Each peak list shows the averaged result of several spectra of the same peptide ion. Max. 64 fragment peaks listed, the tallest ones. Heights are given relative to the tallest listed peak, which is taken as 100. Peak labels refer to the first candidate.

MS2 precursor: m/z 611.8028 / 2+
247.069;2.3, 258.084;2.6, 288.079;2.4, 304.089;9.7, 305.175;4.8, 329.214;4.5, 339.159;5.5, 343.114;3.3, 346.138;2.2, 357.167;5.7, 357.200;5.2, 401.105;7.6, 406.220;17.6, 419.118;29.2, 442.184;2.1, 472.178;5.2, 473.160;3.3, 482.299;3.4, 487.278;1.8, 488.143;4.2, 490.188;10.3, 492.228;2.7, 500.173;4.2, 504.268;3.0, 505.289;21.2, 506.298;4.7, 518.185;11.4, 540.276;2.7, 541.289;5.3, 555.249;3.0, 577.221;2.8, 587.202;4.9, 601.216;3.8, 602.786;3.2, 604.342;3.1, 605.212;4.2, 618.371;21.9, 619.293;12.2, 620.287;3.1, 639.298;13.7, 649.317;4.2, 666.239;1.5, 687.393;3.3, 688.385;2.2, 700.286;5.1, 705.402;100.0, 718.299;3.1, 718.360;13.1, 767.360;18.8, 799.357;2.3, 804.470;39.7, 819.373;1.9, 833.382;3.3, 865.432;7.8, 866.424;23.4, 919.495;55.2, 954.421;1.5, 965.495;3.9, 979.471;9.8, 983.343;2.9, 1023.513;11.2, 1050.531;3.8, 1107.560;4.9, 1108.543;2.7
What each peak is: [(705.40, "y7"), (919.50, "y9"), (804.47, "y8"), (419.12, "b4"), (618.37, "y6"), (505.29, "y5"), (406.22, "y4"), (518.19, "b5"), (490.19, "a5"), (304.09, "b3"), (401.11, "b4-H2O"), (700.29, "b7-H2O"), (587.20, "b6-H2O"), (1107.56, "y11"), (305.18, "y3"), (506.30, "y5 13C"), (605.21, "b6"), (500.17, "b5-H2O"), (1050.53, "y10"), (687.39, "y7-H2O"), (602.79, "precursor-H2O++"), (718.30, "b7"), (577.22, "a6"), (247.07, "MD internal"), (799.36, "b8-H2O"), (688.39, "y7-NH3"), (346.14, "MDV internal"), (487.28, "y5-H2O")]
ID: N[+0.9840]GMDVSIVTSAK
Match confidence: 99%

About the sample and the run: This one is from Zea mays. Fragmented by CID.